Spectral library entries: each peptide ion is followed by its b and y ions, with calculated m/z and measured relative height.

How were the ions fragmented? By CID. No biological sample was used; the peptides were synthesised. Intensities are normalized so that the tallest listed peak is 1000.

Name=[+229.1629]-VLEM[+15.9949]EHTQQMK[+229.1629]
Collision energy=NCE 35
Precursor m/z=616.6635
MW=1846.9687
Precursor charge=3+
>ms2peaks
607.308 : 1000 b8²⁺,
492.755 : 857 b6²⁺,
543.279 : 857 b7²⁺,
376.276 : 714 y1,
507.316 : 714 y2,
635.375 : 714 y3,
671.337 : 571 b9²⁺,
763.433 : 571 y4,
847.443 : 571 b5,
864.481 : 571 y5,
432.744 : 428 y5²⁺,
571.365 : 428 b3,
639.313 : 428 y8²⁺,
501.274 : 286 y6²⁺,
736.857 : 286 b10²⁺,
565.795 : 143 y7²⁺,
984.502 : 143 b6

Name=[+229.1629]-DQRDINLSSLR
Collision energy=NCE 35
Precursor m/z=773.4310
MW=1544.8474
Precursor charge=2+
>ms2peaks
601.336 : 1000 y10²⁺,
802.478 : 140 y7,
744.384 : 100 b4,
686.375 : 60 b10²⁺,
917.505 : 60 y8,
345.197 : 50 b1,
629.357 : 40 b3,
1371.743 : 40 b10,
575.351 : 30 y5,
1201.665 : 30 y10,
586.317 : 20 b8²⁺,
689.394 : 20 y6,
462.267 : 10 y4,
473.256 : 10 b2

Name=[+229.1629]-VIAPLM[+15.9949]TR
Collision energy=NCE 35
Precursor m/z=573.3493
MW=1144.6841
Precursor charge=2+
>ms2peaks
817.460 : 1000 y7,
329.239 : 667 b1,
513.360 : 667 b3,
442.323 : 333 b2,
633.339 : 333 y5,
723.497 : 333 b5

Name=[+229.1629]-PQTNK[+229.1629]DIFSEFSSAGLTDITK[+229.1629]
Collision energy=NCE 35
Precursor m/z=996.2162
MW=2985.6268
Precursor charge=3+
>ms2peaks
1199.121 : 1000 b18²⁺,
571.832 : 721 b6²⁺,
1034.541 : 628 b15²⁺,
883.480 : 604 b11²⁺,
806.482 : 582 y5,
1091.083 : 582 b16²⁺,
809.946 : 535 b10²⁺,
976.588 : 535 y7,
926.996 : 465 b12²⁺,
590.407 : 395 y3,
1255.741 : 372 b7,
701.908 : 326 b8²⁺,
1221.689 : 302 y10,
1141.607 : 279 b17²⁺,
705.434 : 233 y4,
919.566 : 209 y6,
970.512 : 209 b13²⁺,
1006.030 : 209 b14²⁺,
1134.657 : 209 y9,
1306.186 : 209 b20²⁺,
376.276 : 186 y1,
477.323 : 186 y2,
1047.625 : 186 y8,
1142.657 : 186 b6,
1368.757 : 186 y11,
628.374 : 163 b7²⁺,
745.424 : 163 b9²⁺,
1844.984 : 140 y15,
980.509 : 116 y16²⁺,
922.996 : 93 y15²⁺,
1159.138 : 70 y17²⁺,
1497.800 : 70 y12,
1584.832 : 70 y13,
1618.884 : 70 b10,
1731.900 : 70 y14,
455.282 : 47 b2,
514.319 : 47 b5²⁺,
556.329 : 47 b3,
670.372 : 47 b4,
1216.160 : 47 y18²⁺,
1266.683 : 47 y19²⁺,
1402.809 : 47 b8,
684.882 : 23 y11²⁺,
1027.630 : 23 b5,
1765.953 : 23 b11

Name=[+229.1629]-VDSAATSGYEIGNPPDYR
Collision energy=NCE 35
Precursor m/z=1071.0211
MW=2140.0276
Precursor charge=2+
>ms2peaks
1494.727 : 1000 b13,
338.182 : 800 y2,
1803.860 : 780 b16,
647.315 : 630 y5,
444.266 : 590 b2,
1210.579 : 480 b10,
1697.777 : 480 y16,
1323.663 : 400 b11,
818.379 : 370 y7,
931.463 : 360 y8,
673.372 : 290 b5,
602.335 : 260 b4,
1367.623 : 240 y12,
1468.670 : 220 y13,
1280.591 : 210 y11,
1539.707 : 180 y14,
774.419 : 170 b6,
1812.803 : 160 y17,
1081.536 : 140 b9,
531.298 : 130 b3,
861.452 : 130 b7,
761.358 : 120 y6,
918.473 : 120 b8,
1380.684 : 120 b12,
329.239 : 80 b1,
1223.569 : 80 y10,
1610.745 : 80 y15,
1060.506 : 60 y9,
1591.780 : 50 b14,
1966.923 : 50 b17,
453.209 : 40 y3,
550.262 : 30 y4

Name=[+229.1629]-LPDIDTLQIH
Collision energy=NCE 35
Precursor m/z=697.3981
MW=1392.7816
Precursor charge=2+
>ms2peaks
1238.719 : 1000 b9,
1125.635 : 700 b8,
783.445 : 690 b5,
555.334 : 460 b3,
611.351 : 420 y5,
1051.542 : 340 y9,
343.254 : 330 b1,
884.493 : 310 b6,
839.462 : 250 y7,
997.577 : 240 b7,
269.161 : 190 y2,
668.418 : 130 b4,
397.219 : 50 y3,
510.303 : 40 y4,
726.378 : 20 y6,
420.235 : 10 y7²⁺,
440.307 : 10 b2,
954.489 : 10 y8

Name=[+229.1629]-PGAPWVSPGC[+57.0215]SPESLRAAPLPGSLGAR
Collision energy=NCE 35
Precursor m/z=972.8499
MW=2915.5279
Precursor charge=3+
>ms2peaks
1231.634 : 1000 y24²⁺,
1040.534 : 290 y21²⁺,
455.282 : 250 b3,
683.402 : 240 y14²⁺,
924.514 : 220 b7,
954.485 : 210 b16²⁺,
997.018 : 210 y20²⁺,
1371.715 : 190 b26²⁺,
1090.068 : 180 y22²⁺,
867.505 : 170 y9,
948.491 : 170 y19²⁺,
837.482 : 160 b6,
1130.591 : 150 b20²⁺,
1295.663 : 140 y26²⁺,
384.244 : 130 b2,
1267.153 : 120 y25²⁺,
738.414 : 110 b5,
919.981 : 110 y18²⁺,
938.542 : 110 y10,
1009.579 : 100 y11,
1183.108 : 100 y23²⁺,
1025.522 : 90 b18²⁺,
1325.651 : 70 b11,
1551.746 : 70 b13,
657.368 : 60 y7,
796.449 : 60 y16²⁺,
1307.686 : 60 b24²⁺,
639.886 : 50 y13²⁺,
1074.049 : 40 b19²⁺,
1251.144 : 40 b23²⁺,
1336.197 : 40 b25²⁺,
1365.796 : 40 y14,
839.965 : 30 y17²⁺,
1078.588 : 30 b9,
1207.628 : 30 b22²⁺,
1238.619 : 30 b10,
770.452 : 20 y8,
990.004 : 20 b17²⁺,
1021.567 : 20 b8,
1179.117 : 20 b21²⁺,
1278.764 : 20 y13,
385.730 : 10 y8²⁺,
416.262 : 10 y4,
552.334 : 10 b4,
583.344 : 10 y12²⁺,
1751.862 : 10 b15

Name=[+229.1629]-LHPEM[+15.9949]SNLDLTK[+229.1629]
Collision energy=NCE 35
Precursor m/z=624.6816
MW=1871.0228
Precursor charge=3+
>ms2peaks
641.819 : 1000 b9²⁺,
477.323 : 980 y2,
584.305 : 970 b8²⁺,
698.361 : 950 b10²⁺,
705.434 : 800 y4,
527.763 : 750 b7²⁺,
590.407 : 680 y3,
480.313 : 560 b2,
376.276 : 480 y1,
696.866 : 460 y10²⁺,
706.409 : 370 b4,
748.884 : 350 b11²⁺,
818.518 : 230 y5,
427.226 : 160 b5²⁺,
353.708 : 70 b4²⁺,
470.742 : 70 b6²⁺,
583.818 : 70 y8²⁺,
1019.593 : 50 y7,
343.254 : 40 b1,
932.561 : 40 y6,
853.444 : 30 b5,
1166.629 : 30 y8,
577.366 : 20 b3,
1054.519 : 20 b7,
510.300 : 10 y7²⁺,
940.476 : 10 b6,
1167.603 : 10 b8

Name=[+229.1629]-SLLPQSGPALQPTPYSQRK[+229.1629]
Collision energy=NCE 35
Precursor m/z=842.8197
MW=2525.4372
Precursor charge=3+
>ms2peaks
992.544 : 1000 y16²⁺,
543.370 : 530 b3,
1205.684 : 370 y8,
430.286 : 220 b2,
807.962 : 180 y12²⁺,
603.346 : 140 y8²⁺,
912.535 : 130 b7,
1049.086 : 120 y17²⁺,
768.482 : 90 b5,
879.989 : 90 y14²⁺,
1007.584 : 80 y6,
317.202 : 70 b1,
1105.628 : 70 y18²⁺,
504.295 : 60 y6²⁺,
667.375 : 60 y9²⁺,
723.917 : 60 y10²⁺,
855.514 : 60 b6,
1080.625 : 60 b9,
1321.768 : 60 b11,
1333.743 : 60 y9,
836.473 : 50 y13²⁺,
1193.709 : 50 b10,
376.276 : 30 y1,
532.377 : 30 y2,
747.467 : 20 y4,
1009.588 : 20 b8,
1108.631 : 20 y7,
554.819 : 10 y7²⁺,
640.423 : 10 b4,
910.531 : 10 y5,
1446.827 : 10 y10,
1519.868 : 10 b13

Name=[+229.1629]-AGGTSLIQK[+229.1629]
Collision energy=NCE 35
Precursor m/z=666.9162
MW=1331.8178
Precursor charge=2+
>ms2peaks
376.276 : 1000 y1,
504.334 : 870 y2,
829.498 : 850 b7,
617.418 : 790 y3,
716.414 : 770 b6,
603.330 : 730 b5,
1032.625 : 680 y8,
957.557 : 590 b8,
817.534 : 430 y5,
975.604 : 420 y7,
730.502 : 330 y4,
516.298 : 320 b4,
301.207 : 290 b1,
488.305 : 220 y7²⁺,
415.250 : 180 b3,
918.582 : 180 y6,
358.229 : 170 b2,
459.795 : 50 y6²⁺,
409.271 : 10 y5²⁺